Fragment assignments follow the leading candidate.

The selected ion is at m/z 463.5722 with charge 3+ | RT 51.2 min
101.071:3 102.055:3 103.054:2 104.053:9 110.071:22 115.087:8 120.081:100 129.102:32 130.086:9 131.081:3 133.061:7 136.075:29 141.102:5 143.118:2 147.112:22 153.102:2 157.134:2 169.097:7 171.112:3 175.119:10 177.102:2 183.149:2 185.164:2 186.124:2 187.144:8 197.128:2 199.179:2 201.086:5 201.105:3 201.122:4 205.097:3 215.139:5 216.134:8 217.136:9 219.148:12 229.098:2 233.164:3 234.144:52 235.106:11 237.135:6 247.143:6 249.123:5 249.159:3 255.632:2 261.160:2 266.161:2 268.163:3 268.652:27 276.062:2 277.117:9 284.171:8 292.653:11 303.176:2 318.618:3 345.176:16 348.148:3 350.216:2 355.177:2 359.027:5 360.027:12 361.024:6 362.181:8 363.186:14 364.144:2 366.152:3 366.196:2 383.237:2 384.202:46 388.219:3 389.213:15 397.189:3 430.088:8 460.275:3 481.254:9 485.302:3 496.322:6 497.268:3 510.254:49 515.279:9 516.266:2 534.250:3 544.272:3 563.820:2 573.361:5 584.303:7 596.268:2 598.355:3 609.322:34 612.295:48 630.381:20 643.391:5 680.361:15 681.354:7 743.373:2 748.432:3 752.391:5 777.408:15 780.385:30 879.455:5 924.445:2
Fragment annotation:
147.112: y1 +K
234.144: y2 +S
363.186: y3 +E
510.254: y4 +F
255.632: y4^2
609.322: y5 +V
680.361: y6 +A
777.408: y7 +P
389.213: y7^2
247.143: b2 +FV
384.202: b3 +H
481.254: b4 +P
612.295: b5 +M
355.177: b6^2 +P
780.385: b7 +A
879.455: b8 +V
129.102: y1-H2O
130.086: y1-NH3
216.134: y2-H2O
345.176: y3-H2O
219.148: a2
584.303: a5
752.391: a7
141.102: int(PA-CO)
143.118: int(AV-CO)
169.097: int(PA)
171.112: int(AV)
201.105: int(PM-CO)
229.098: int(PM)
237.135: int(VH)
249.123: int(FE-CO)
268.163: int(PAV)
277.117: int(FE)
397.189: int(PMPA)
544.272: int(PAVFE)
102.055: imm(E)
104.053: imm(M)
110.071: imm(H)
120.081: imm(F)
Interpretation: FVHPMPAVFESK
Est. probability: 0.99
Not ruled out: none
PTMs: none; Chemical formula: C66H97N15O16S; Theoretical neutral mass: 1387.6958 Da; Precursor mass error: -0.8 ppm; Explained intensity: 66%; Bond coverage: 10 of 11; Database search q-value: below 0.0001; Order not fixed by the main ion series: F1-V2

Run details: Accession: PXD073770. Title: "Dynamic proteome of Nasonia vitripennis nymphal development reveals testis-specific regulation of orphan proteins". Source species: Nasonia vitripennis. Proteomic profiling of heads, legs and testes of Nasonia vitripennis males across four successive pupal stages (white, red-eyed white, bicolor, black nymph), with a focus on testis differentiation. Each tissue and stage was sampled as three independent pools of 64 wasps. Enzyme: trypsin. Data were collected on Q Exactive HF.